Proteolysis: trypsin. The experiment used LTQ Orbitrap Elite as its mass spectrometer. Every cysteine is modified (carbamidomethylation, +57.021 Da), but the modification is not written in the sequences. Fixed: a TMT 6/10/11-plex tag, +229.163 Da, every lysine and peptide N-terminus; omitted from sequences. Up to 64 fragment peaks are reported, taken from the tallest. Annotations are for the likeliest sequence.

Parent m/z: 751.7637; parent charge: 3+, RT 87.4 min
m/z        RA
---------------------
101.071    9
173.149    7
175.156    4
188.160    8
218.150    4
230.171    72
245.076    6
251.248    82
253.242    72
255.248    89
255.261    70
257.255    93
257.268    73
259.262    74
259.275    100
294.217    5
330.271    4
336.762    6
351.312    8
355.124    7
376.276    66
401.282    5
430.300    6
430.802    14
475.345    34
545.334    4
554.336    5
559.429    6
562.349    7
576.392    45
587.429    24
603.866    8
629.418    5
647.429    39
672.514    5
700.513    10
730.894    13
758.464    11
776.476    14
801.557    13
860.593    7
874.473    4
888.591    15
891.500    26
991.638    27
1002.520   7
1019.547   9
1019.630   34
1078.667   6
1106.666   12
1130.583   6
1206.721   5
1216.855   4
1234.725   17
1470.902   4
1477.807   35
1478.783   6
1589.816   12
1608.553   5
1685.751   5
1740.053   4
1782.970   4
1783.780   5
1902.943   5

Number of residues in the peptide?
Its length is 14 residues.

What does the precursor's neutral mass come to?
M = (m/z − 1.00728) × 3 = 2252.269 Da.

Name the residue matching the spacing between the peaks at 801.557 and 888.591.
gap=87.034; residue=serine (S); residue mass=87.032

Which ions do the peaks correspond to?
imm(Q) at 101.07, whole tag at 230.17, b1++ at 294.22, y1 at 376.28, b3++ at 401.28, y2 at 475.35, a1 at 559.43, y3 at 576.39, b1 at 587.43, y4-H2O at 629.42, y4 at 647.43, a2 at 672.51, b2 at 700.51, b9-NH3++ at 730.89, y5-H2O at 758.46, y5 at 776.48, b3 at 801.56, a4 at 860.59, y6-NH3 at 874.47, b4 at 888.59, y6 at 891.50, a5 at 991.64, y7-NH3 at 1002.52, y7 at 1019.55, b5 at 1019.63, a6 at 1078.67, b6 at 1106.67, y8-NH3 at 1130.58, a7 at 1206.72, b7 at 1234.73, b9 at 1477.81, b10-NH3 at 1589.82

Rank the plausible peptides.
KLTSMSQQDEATVK
Conf.: firm

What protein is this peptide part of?
Mitochondrial import inner membrane translocase subunit (MGAL_10B037066, A0A8B6CF67), residues 72 to 85.

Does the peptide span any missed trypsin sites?
1, on the C-terminal side of K1.

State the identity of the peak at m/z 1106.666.
The peak at m/z 1106.666 is b6: the first 6 residues (KLTSMS), charge 1+.

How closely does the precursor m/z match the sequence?
Error in ppm: +1.7 (calculated m/z 751.7624).